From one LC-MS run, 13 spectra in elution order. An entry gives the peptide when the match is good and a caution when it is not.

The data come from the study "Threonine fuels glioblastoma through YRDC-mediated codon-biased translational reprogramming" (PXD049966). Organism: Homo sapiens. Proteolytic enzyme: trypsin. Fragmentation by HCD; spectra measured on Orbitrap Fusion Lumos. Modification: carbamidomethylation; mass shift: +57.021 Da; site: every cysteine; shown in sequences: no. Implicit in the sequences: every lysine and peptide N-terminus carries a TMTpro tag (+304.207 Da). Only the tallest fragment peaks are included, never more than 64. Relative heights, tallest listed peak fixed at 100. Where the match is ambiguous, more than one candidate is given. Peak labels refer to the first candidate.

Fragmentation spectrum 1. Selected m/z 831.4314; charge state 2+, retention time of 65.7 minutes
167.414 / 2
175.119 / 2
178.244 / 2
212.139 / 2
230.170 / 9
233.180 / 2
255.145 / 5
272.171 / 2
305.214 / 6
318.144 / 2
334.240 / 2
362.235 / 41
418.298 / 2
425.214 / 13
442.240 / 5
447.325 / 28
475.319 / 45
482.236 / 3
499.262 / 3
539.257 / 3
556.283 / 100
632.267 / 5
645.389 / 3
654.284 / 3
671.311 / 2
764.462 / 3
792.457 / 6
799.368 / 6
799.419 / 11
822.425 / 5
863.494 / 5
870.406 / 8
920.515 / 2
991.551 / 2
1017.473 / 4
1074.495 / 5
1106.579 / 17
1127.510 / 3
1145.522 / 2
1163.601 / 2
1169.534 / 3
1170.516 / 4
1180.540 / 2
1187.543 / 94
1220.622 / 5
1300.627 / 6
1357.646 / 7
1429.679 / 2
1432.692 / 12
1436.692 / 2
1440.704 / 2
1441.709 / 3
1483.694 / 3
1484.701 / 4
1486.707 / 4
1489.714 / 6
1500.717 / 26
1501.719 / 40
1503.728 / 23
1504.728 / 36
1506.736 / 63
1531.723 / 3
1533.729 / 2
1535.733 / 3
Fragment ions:
  175.12 y1 +R
  272.17 y2 +P
  442.24 y4 +P(ox)G
  499.26 y5 +G
  556.28 y6 +G
  671.31 y7 +D
  799.37 y9 +GA
  870.41 y10 +A
  1017.47 y11 +F
  1074.50 y12 +G
  1187.54 y13 +P(ox)
  1300.63 y14 +I
  362.24 b1 +G
  475.32 b2 +I
  645.39 b4 +P(ox)G
  792.46 b5 +F
  863.49 b6 +A
  920.52 b7 +G
  991.55 b8 +A
  1106.58 b9 +D
  1163.60 b10 +G
  1220.62 b11 +G
  255.15 y2-NH3
  425.21 y4-NH3
  482.24 y5-NH3
  539.26 y6-NH3
  654.28 y7-NH3
  1169.53 y13-H2O
  1170.52 y13-NH3
  334.24 a1
  447.33 a2
  764.46 a5
  822.43 parent-H2O^2+
  318.14 int P(ox)GF
  305.21 cleaved tag
Best candidate: GIP(ox)GFAGADGGP(ox)GPR
P(correct): 75%

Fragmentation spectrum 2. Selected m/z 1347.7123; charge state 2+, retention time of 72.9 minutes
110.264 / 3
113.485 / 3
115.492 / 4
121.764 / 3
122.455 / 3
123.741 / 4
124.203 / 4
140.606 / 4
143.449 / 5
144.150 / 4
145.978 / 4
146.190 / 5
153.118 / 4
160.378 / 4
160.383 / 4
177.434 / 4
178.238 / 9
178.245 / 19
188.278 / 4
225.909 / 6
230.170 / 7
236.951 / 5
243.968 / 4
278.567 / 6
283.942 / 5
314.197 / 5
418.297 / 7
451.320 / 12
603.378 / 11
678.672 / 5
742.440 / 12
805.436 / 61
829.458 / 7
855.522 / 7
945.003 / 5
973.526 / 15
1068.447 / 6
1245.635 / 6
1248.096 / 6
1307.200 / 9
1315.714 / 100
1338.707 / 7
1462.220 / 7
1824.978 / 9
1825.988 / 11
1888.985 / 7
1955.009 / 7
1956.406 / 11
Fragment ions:
  451.32 y1 +K
  742.44 y3 +YQ
  855.52 y4 +I
  1245.64 y7 +QM(ox)D
  1888.99 y13
  945.00 y13^2+
  418.30 b1 +L
  603.38 b3 +GQ
  805.44 b5 +SD
  973.53 b7 +PA
  1824.98 y13-CH4SO
  1338.71 parent-NH3^2+
  1825.99 y13-CH4SO iso1
Best candidate: LGQSDPAPLQHQM(ox)DIYQK isolated at M+1
P(correct): 90%
Modified residues: oxidation on M13; Molecular formula: C106[13C]14H191N27[15N]4O36S; Cleavages seen: 8 of 17; Protein: Transketolase (TKT, P29401); Residues the ladder does not order: G2-Q3, S4-D5, P6-A7, P8-H11, Q12-D14, Y16-Q17

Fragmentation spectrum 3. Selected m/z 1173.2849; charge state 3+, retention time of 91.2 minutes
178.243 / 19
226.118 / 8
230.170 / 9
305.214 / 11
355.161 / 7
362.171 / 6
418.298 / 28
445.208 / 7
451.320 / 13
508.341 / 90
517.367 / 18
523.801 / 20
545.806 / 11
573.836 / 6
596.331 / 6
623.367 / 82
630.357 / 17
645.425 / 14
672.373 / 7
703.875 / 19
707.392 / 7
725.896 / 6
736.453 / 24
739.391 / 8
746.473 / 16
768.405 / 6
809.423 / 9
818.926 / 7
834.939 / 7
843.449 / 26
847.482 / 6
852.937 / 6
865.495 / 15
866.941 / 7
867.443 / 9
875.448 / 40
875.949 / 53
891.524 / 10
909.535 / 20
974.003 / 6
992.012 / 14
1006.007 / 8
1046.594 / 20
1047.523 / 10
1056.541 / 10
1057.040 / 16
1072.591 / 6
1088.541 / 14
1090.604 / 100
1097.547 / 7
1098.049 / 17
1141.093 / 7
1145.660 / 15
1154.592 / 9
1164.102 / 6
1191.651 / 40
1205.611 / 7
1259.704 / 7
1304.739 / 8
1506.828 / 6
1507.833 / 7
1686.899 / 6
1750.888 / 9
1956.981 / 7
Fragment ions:
  451.32 y1 +K
  508.34 y2 +G
  623.37 y3 +N(deam)
  736.45 y4 +I
  865.50 y5 +E
  1090.60 y7 +PQ
  545.81 y7^2+
  1191.65 y8 +T
  596.33 y8^2+
  1304.74 y9 +I
  1506.83 y11 +TT
  418.30 b1 +I
  517.37 b2 +V
  645.43 b3 +Q
  746.47 b4 +T
  909.54 b5 +Y
  1046.59 b6 +H
  523.80 b6^2+
  1145.66 b7 +V
  1259.70 b8 +N
  630.36 b8^2+
  703.88 b9^2+ +M(ox)
  739.39 b10^2+ +A
  875.45 b13^2+ +GTN
  847.48 y5-H2O
  1072.59 y7-H2O
  891.52 b5-H2O
  809.42 b12-H2O^2+
  866.94 b13-NH3^2+
  1047.52 b16-NH3^2+
  1097.55 b17-H2O^2+
  1098.05 b17-NH3^2+
  1154.59 b18-NH3^2+
  226.12 int PQ
  355.16 int PQE
  362.17 int PYT
  305.21 cleaved tag
  867.44 b13-NH3^2+ iso1
  875.95 b13^2+ iso1
  1507.83 y11 iso1
Best candidate: IVQTYHVNM(ox)AGTNPYTTITPQEIN(deam)GK isolated at M+2
P(correct): 90%
Modified residues: oxidation on M9 and deamidation on N24; Molecular formula: C143[13C]14H249N35[15N]4O49S; Cleavages seen: 20 of 25; Protein: Alpha-actinin-1 (ACTN1, P12814); Residues the ladder does not order: G11-N13, P14-Y15, P20-Q21

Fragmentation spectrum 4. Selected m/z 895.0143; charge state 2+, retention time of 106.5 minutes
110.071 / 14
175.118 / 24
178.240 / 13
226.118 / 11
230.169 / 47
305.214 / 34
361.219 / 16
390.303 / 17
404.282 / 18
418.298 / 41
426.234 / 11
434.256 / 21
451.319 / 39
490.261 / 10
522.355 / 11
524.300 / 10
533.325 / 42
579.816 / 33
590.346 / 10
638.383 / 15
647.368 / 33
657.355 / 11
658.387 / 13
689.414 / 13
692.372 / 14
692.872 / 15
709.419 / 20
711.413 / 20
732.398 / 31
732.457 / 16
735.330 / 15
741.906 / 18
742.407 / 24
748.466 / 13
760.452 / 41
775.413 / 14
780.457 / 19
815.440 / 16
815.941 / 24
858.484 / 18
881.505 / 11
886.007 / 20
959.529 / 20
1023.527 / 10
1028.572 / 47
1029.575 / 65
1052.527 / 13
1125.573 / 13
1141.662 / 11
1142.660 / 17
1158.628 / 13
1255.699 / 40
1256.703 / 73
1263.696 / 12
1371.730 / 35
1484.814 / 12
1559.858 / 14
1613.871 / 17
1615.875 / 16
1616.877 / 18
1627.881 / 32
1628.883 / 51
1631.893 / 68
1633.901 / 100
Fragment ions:
  175.12 y1 +R
  361.22 y3 +VS
  490.26 y4 +E
  1028.57 y9
  1141.66 y10 +L
  1255.70 y11 +N
  418.30 b1 +L
  533.33 b2 +D
  647.37 b3 +N
  760.45 b4 +L
  390.30 a1
  732.46 a4
  886.01 parent-NH3^2+
  426.23 int PSLQ
  305.21 cleaved tag
  1029.58 y9 iso1
  1142.66 y10 iso1
  1256.70 y11 iso1
Best candidate: LDNLPSLQIEVSR isolated at M+1
P(correct): 99%
Modified residues: only the fixed ones; Molecular formula: C72[13C]7H135N19[15N]2O25; Cleavages seen: 7 of 12; Protein: Nuclear cap-binding protein subunit 3 (NCBP3, Q53F19); Residues the ladder does not order: P5-I9, V11-S12

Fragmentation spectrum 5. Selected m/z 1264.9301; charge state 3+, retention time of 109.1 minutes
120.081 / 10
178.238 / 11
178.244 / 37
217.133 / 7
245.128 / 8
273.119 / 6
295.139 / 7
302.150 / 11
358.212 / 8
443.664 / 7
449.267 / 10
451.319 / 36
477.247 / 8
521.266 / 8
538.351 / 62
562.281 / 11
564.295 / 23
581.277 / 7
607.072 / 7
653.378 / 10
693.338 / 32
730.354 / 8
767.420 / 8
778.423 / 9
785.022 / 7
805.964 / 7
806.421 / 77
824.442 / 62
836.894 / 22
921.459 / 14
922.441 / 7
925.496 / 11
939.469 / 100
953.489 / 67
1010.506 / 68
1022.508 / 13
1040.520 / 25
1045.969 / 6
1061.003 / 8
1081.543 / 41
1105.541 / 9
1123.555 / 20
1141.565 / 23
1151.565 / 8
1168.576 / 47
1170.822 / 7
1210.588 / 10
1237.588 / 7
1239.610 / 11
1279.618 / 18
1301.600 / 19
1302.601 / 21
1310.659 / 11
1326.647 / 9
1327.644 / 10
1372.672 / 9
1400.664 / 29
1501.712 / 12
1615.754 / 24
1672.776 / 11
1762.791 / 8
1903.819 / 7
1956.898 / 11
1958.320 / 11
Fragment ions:
  451.32 y1 +K
  538.35 y2 +S
  653.38 y3 +D
  767.42 y4 +N
  824.44 y5 +G
  939.47 y6 +N(deam)
  1010.51 y7 +A
  1081.54 y8 +A
  1168.58 y9 +S
  1239.61 y10 +A
  1326.65 y11 +S
  449.27 b2 +GS
  564.30 b3 +D
  693.34 b4 +E
  806.42 b5 +L
  953.49 b6 +F
  1040.52 b7 +S
  1141.57 b8 +T
  1301.60 b9 +C
  1400.66 b10 +V
  1501.71 b11 +T
  1615.75 b12 +N
  1672.78 b13 +G
  921.46 y6-H2O
  922.44 y6-NH3
  1022.51 b7-H2O
  1123.56 b8-H2O
  778.42 a5
  925.50 a6
  1372.67 a10
  217.13 int PF-CO
  245.13 int PF
  273.12 int TNG
  302.15 int GPF
  358.21 int PFI
  120.08 immonium F
  1302.60 b9 iso1
  1327.64 y11 iso1
Best candidate: GSDELFSTCVTNGPFIM(ox)SSNSASAAN(deam)GNDSK isolated at M+2
P(correct): 90%
Modified residues: oxidation on M17 and deamidation on N26; Molecular formula: C145[13C]14H250N38[15N]4O60S2; Cleavages seen: 23 of 30; Protein: Polypyrimidine tract-binding protein 1 (PTBP1, P26599); Residues the ladder does not order: G1-S2, P14-N20

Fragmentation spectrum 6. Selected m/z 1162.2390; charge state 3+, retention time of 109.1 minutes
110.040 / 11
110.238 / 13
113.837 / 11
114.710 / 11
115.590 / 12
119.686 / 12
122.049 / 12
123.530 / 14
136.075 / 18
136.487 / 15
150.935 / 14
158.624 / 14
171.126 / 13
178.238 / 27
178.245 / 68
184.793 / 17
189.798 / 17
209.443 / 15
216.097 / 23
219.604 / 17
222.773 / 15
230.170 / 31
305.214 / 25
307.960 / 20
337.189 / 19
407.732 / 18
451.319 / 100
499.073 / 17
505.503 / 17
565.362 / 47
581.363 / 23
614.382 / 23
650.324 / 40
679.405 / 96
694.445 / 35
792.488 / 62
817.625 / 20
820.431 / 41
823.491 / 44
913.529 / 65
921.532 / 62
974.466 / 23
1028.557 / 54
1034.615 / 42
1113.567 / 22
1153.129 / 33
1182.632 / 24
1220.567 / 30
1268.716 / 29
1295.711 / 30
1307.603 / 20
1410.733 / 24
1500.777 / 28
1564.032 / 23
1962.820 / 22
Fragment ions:
  451.32 y1 +K
  565.36 y2 +N
  679.41 y3 +N
  792.49 y4 +I
  921.53 y5 +E
  1034.62 y6 +L
  1268.72 y8 +SF
  650.32 b3 +CAN
  820.43 b5 +GL
  1220.57 b9
  1307.60 b10 +S
  974.47 b7-NH3
  136.08 immonium Y
  305.21 cleaved tag
Best candidate: CANGLGNDNSSNTLNTDYSFLEINNK isolated at M+1
P(correct): 90%
Modified residues: only the fixed ones; Molecular formula: C134[13C]14H233N37[15N]4O53S; Cleavages seen: 11 of 25; Protein: Dystonin (DST, Q03001); Residues the ladder does not order: C1-N3, G4-L5, G6-N9, S11-Y18, S19-F20

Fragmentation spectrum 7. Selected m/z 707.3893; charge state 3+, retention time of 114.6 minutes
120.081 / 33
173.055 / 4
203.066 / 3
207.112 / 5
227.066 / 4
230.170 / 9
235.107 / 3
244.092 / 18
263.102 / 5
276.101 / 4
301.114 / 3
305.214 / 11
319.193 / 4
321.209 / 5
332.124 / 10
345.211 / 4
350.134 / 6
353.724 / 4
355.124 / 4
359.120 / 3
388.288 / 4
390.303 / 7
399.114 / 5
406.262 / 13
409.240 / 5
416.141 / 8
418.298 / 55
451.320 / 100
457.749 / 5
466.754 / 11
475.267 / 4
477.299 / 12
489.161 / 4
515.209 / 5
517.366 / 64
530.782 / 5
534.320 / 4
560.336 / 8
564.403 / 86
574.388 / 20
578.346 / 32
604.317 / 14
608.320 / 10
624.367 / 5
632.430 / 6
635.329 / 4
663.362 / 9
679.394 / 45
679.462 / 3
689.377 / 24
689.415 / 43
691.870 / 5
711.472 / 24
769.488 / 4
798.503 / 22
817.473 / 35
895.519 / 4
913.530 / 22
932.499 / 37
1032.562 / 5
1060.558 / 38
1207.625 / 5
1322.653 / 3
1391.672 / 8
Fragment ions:
  451.32 y1 +K
  564.40 y2 +L
  711.47 y3 +F
  798.50 y4 +S
  913.53 y5 +D
  418.30 b1 +L
  517.37 b2 +V
  574.39 b3 +G
  689.42 b4 +D
  817.47 b5 +Q
  932.50 b6 +D
  1060.56 b7 +Q
  1207.63 b8 +F
  1322.65 b9 +D
  895.52 y5-H2O
  1391.67 b10-H2O
  390.30 a1
  1032.56 a7
  173.06 int GD
  203.07 int DS
  207.11 int SF-CO
  235.11 int SF
  244.09 int DQ
  263.10 int FD
  301.11 int GDQ
  332.12 int FDS-H2O
  350.13 int FDS
  359.12 int DQD
  416.14 int GDQD
  120.08 immonium F
  305.21 cleaved tag
Best candidate: LVGDQDQFDSFLK
P(correct): 99%
Modified residues: only the fixed ones; Molecular formula: C84[13C]14H152N18[15N]4O29; Mass error: +0.7 ppm; Cleavages seen: 12 of 12; Protein: Aminopeptidase B (RNPEP, Q9H4A4); Cleavage: one end was not made by the enzyme; Residues the ladder does not order: none

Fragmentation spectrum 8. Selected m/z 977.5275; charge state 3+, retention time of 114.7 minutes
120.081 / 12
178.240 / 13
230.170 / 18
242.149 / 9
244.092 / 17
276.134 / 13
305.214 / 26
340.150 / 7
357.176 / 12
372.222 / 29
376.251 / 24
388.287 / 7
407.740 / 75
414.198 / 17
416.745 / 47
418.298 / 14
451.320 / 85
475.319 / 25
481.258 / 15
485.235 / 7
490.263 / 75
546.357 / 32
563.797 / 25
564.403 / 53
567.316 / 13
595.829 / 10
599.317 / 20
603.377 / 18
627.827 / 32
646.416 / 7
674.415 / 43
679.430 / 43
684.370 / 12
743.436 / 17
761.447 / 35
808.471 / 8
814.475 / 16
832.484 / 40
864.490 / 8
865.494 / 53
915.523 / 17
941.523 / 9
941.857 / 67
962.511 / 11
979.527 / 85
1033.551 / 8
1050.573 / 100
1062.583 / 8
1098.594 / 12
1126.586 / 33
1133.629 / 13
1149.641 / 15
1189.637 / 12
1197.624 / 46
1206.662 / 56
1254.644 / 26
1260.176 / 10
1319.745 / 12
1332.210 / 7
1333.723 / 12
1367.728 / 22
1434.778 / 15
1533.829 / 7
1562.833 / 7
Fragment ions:
  451.32 y1 +K
  564.40 y2 +L
  679.43 y3 +D
  808.47 y4 +E
  865.49 y5 +G
  1050.57 y7 +AN
  1149.64 y8 +V
  1206.66 y9 +G
  1319.75 y10 +L
  1434.78 y11 +D
  1562.83 y12 +Q
  376.25 b1 +A
  475.32 b2 +V
  546.36 b3 +A
  603.38 b4 +G
  674.42 b5 +A
  761.45 b6 +S
  832.48 b7 +A
  979.53 b8 +M(ox)
  1126.59 b9 +F
  1197.62 b10 +A
  1254.64 b11 +G
  1367.73 b12 +L
  962.51 y6-NH3
  1033.55 y7-NH3
  1189.64 y9-NH3
  743.44 b6-H2O
  814.48 b7-H2O
  915.52 b8-CH4SO
  1062.58 b9-CH4SO
  1133.63 b10-CH4SO
  646.42 a5
  1098.59 a9
  242.15 int LQ
  244.09 int QD
  276.13 int FAG
  357.18 int LQD
  414.20 int GLQD
  120.08 immonium F
  305.21 cleaved tag
Best candidate: AVAGASAM(ox)FAGLQDLGVANGEDLK isolated at M+1
P(correct): 99%
Modified residues: oxidation on M8; Molecular formula: C115[13C]14H211N29[15N]4O41S; Cleavages seen: 22 of 23; Protein: Isoform 2 of Negative elongation factor B (NELFB, Q8WX92-2); Residues the ladder does not order: A18-N19

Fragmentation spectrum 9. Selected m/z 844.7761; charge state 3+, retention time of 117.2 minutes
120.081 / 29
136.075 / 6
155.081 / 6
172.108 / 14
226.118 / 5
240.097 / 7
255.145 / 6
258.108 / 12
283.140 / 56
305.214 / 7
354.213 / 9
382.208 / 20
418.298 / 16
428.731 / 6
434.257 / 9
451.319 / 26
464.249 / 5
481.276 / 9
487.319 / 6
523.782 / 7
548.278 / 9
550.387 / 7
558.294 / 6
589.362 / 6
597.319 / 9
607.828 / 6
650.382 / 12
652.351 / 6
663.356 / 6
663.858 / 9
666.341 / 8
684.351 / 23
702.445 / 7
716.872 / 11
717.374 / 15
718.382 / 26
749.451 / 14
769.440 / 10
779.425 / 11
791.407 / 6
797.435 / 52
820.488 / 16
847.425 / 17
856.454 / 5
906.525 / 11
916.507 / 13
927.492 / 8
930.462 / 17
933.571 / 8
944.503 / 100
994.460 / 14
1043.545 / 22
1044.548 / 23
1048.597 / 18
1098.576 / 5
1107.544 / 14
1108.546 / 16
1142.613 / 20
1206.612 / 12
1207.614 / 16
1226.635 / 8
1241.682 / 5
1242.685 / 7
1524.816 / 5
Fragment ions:
  548.28 y5
  718.38 y7 +GI
  847.43 y8 +E
  994.46 y9 +M(ox)
  1107.54 y10 +I
  1206.61 y11 +V
  717.37 y13^2+ +QV
  434.26 b1 +E
  597.32 b2 +Y
  684.35 b3 +S
  797.44 b4 +L
  944.50 b5 +F
  1098.58 b7 +PG
  1226.64 b8 +Q
  930.46 y9-CH4SO
  1043.55 y10-CH4SO
  1142.61 y11-CH4SO
  1241.68 y12-CH4SO
  666.34 b3-H2O
  779.43 b4-H2O
  769.44 a4
  916.51 a5
  155.08 int PG
  283.14 int PGQ
  382.21 int PGQV
  481.28 int PGQVV
  120.08 immonium F
  136.08 immonium Y
  305.21 cleaved tag
  1044.55 y10-CH4SO iso1
  1108.55 y10 iso1
  1207.61 y11 iso1
  1242.69 y12-CH4SO iso1
Best candidate: EYSLFPGQVVIM(ox)EGINTTGR isolated at M+1
P(correct): 99%
Modified residues: oxidation on M12; Molecular formula: C106[13C]7H180N26[15N]2O35S; Cleavages seen: 13 of 19; Protein: DNA polymerase alpha subunit B (POLA2, Q14181); Residues the ladder does not order: P6-G7, G14-I15, N16-R20

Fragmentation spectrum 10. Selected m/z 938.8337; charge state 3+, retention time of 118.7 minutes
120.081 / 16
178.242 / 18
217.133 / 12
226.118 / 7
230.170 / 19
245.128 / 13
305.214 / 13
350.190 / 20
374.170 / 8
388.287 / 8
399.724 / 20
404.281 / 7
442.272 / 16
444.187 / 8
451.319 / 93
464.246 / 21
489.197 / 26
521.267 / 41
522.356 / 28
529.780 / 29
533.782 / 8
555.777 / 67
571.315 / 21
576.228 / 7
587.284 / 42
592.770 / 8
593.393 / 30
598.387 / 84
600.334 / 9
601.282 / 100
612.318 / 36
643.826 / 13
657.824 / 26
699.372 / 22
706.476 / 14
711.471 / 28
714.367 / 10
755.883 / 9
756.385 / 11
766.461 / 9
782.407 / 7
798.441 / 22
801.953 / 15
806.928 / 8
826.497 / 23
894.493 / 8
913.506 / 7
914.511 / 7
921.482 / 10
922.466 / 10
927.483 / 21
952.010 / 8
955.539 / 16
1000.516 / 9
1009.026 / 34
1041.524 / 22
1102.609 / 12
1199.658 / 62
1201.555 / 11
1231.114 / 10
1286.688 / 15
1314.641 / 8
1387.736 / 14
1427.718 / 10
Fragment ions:
  451.32 y1 +K
  598.39 y2 +F
  711.47 y3 +I
  826.50 y4 +D
  955.54 y5 +E
  1102.61 y6 +F
  1199.66 y7 +P
  600.33 y7^2+
  1286.69 y8 +S
  1387.74 y9 +T
  442.27 b1 +H
  571.32 b2 +E
  699.37 b3 +Q
  350.19 b3^2+
  798.44 b4 +V
  399.72 b4^2+
  927.48 b5 +E
  464.25 b5^2+
  1041.52 b6 +N
  521.27 b6^2+
  1201.56 b7 +C
  601.28 b7^2+
  1314.64 b8 +L
  657.82 b8^2+
  1427.72 b9 +L
  714.37 b9^2+
  592.77 b7-NH3^2+
  755.88 b10-H2O^2+
  217.13 int PF-CO
  245.13 int PF
  374.17 int PFE
  489.20 int PFED
  120.08 immonium F
  305.21 cleaved tag
  756.39 b10-H2O^2+ iso1
Best candidate: HEQVENCLLTSPFEDIFK
P(correct): 90%
Modified residues: only the fixed ones; Molecular formula: C114[13C]14H198N26[15N]4O38S; Mass error: +8.4 ppm; Cleavages seen: 17 of 17; Protein: DNA polymerase alpha subunit B (POLA2, Q14181); Residues the ladder does not order: none

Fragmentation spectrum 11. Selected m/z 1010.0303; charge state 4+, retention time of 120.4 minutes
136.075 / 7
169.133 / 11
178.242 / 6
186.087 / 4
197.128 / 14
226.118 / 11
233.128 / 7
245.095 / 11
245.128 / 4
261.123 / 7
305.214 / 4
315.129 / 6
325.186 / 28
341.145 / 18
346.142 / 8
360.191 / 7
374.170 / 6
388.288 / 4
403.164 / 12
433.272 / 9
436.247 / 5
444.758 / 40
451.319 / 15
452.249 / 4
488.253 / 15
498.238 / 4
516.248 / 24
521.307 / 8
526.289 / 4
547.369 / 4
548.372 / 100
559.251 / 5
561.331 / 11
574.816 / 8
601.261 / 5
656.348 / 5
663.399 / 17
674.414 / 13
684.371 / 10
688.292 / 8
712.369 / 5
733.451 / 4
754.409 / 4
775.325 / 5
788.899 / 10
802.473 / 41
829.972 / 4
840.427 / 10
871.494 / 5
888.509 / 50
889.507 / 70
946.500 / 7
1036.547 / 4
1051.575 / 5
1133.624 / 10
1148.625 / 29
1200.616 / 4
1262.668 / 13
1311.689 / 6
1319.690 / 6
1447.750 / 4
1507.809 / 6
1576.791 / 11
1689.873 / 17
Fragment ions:
  451.32 y1 +K
  548.37 y2 +P
  663.40 y3 +D
  888.51 y5 +PQ
  444.76 y5^2+
  1051.58 y6 +Y
  526.29 y6^2+
  1148.63 y7 +P
  574.82 y7^2+
  1311.69 y8 +Y
  656.35 y8^2+
  1507.81 y10 +PV
  754.41 y10^2+
  433.27 b1 +Q
  561.33 b2 +Q
  674.41 b3 +L
  802.47 b4 +Q
  889.51 b5 +S
  1133.62 b7 +PF
  1262.67 b8 +E
  1319.69 b9 +G
  1447.75 b10 +Q
  1576.79 b11 +E
  1689.87 b12 +I
  436.25 y5-NH3^2+
  871.49 b5-H2O
  169.13 int PV-CO
  186.09 int GQ
  197.13 int PV
  226.12 int QP
  233.13 int YP-CO
  245.10 int PM(ox)
  245.13 int PF
  261.12 int YP
  315.13 int EGQ
  325.19 int PVQ
  341.15 int PQD
  346.14 int PM(ox)T
  360.19 int PVY
  374.17 int PFE
  403.16 int PM(ox)TG
  488.25 int QPVY
  516.25 int PM(ox)TGI
  521.31 int PVQPV
  559.25 int PFEGQ
  601.26 int PYPQD
  684.37 int PVQPVY
  688.29 int PFEGQE
  136.08 immonium Y
  305.21 cleaved tag
Best candidate: QQLQSPFEGQEIPM(ox)TGIPVQPVYPYPQDPK isolated at M+1
P(correct): 95%
Modified residues: oxidation on M14; Molecular formula: C172[13C]14H285N39[15N]4O54S; Cleavages seen: 19 of 29; Protein: Protein shisa-4 (SHISA4, Q96DD7); Residues the ladder does not order: P6-F7, P13-Q20, P21-V22, P26-Q27

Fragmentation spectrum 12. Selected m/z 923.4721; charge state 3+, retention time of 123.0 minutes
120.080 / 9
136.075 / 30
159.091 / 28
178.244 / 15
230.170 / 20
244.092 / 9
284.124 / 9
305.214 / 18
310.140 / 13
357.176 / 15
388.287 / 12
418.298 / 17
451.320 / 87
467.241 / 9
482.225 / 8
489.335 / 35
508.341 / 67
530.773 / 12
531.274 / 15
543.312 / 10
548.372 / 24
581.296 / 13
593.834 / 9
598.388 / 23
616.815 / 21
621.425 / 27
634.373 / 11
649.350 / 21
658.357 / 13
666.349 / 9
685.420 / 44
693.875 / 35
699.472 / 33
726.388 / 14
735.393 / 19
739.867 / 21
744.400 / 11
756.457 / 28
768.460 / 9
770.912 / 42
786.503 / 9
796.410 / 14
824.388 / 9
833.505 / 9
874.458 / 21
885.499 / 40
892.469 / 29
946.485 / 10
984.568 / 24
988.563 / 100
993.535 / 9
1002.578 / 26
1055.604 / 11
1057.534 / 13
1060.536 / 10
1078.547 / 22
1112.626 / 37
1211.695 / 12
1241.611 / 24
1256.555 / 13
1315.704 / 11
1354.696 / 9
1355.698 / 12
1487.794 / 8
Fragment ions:
  451.32 y1 +K
  508.34 y2 +G
  621.43 y3 +L
  768.46 y4 +M(ox)
  1057.53 y6 +CE
  634.37 b3 +ETV
  892.47 b6 +NGS
  1078.55 b7 +W
  1241.61 b8 +Y
  1354.70 b9 +I
  833.51 y5-CH4SO
  993.54 y6-CH4SO
  874.46 b6-H2O
  1060.54 b7-H2O
  357.18 int IQD
  136.08 immonium Y
  159.09 immonium W
  305.21 cleaved tag
  1355.70 b9 iso1
Best candidate: ETVNGSWYIQDLCEM(ox)LGK isolated at M+1
P(correct): 99%
Modified residues: oxidation on M15; Molecular formula: C109[13C]14H193N25[15N]4O38S2; Cleavages seen: 10 of 17; Protein: Caspase-6 (CASP6, P55212); Residues the ladder does not order: E1-V3, N4-S6, Q10-L12, C13-E14

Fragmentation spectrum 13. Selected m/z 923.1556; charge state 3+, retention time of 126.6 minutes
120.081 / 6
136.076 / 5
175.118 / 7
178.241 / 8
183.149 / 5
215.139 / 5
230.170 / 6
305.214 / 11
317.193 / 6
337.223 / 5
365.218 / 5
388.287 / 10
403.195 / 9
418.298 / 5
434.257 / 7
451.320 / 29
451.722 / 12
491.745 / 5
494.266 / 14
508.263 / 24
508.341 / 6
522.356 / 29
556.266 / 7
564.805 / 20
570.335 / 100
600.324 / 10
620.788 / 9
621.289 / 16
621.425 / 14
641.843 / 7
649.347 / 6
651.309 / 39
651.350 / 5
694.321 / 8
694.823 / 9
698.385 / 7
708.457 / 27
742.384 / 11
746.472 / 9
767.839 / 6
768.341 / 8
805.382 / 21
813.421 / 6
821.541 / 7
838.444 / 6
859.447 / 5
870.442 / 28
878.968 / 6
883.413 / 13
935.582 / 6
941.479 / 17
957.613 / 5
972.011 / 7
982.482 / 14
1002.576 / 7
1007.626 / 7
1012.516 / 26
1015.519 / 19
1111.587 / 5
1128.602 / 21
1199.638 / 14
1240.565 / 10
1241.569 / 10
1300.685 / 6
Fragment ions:
  175.12 y1 +R
  317.19 y3 +AA
  570.34 y6 +PGV
  742.38 y8 +GD
  813.42 y9 +A
  870.44 y10 +G
  941.48 y11 +A
  1012.52 y12 +A
  1111.59 y13 +V
  434.26 b1 +E
  651.31 b3 +GC
  805.38 b5 +PG
  1015.52 b7 +PL
  1128.60 b8 +L
  1199.64 b9 +A
  1300.69 b10 +T
  215.14 int TL
  365.22 int PGPL
  305.21 cleaved tag
Best candidate: EGCPGPLLATLDQVAAGAGDPGVAAR
P(correct): 90%
Modified residues: only the fixed ones; Molecular formula: C112[13C]7H196N32[15N]2O39S; Mass error: +5.6 ppm; Cleavages seen: 16 of 25; Protein: L-fucose kinase (FCSK, Q8N0W3); Residues the ladder does not order: G2-C3, P4-G5, P6-L7, L11-Q13, G19-D20, P21-V23